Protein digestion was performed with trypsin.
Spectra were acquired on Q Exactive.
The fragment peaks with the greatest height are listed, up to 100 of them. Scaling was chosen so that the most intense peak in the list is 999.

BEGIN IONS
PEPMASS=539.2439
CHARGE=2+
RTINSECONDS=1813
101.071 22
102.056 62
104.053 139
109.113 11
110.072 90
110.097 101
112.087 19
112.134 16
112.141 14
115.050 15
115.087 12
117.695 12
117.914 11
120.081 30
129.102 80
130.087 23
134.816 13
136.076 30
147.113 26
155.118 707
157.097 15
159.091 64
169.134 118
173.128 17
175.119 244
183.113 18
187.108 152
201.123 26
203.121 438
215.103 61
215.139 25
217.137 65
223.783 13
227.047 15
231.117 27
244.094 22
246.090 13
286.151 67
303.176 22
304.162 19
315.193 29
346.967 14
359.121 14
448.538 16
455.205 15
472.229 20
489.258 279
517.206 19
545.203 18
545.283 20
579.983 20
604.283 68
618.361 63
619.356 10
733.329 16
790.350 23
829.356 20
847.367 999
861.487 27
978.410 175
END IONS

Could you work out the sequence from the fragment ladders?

Given a precursor m/z of 539.2439 and a charge of 2+, the neutral mass equals 1076.473 Da.

Series: y; read from: C-terminus; start: water plus a proton (19.018):
y1 175.119: +156.101 = R
y2 303.176: +128.057 = Q
y3 489.258: +186.082 = W
y4 604.283: +115.025 = D
y5 733.329: +129.046 = E
y6 790.350: +57.021 = G
y7 847.367: +57.017 = G
y8 978.410: +131.043 = M
Taking the last y ion from MH+ leaves 99.07 = V

The matched peptide reads VMGGEDWQR and has a calculated mass of 1076.471 Da.

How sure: very strong
What each peak is: 847.37: y7, 203.12: a2, 489.26: y3, 175.12: y1, 978.41: y8, 104.05: imm. M, 604.28: y4, 286.15: y2-NH3, 159.09: imm. W, 102.06: imm. E, 231.12: b2, 790.35: y6, 303.18: y2, 101.07: imm. Q, 244.09: int(GGE), 829.36: y7-H2O, 472.23: y3-NH3, 112.09: imm. R-NH3, 733.33: y5, 115.05: int(GG), 359.12: int(GGED), 246.09: int(MGG)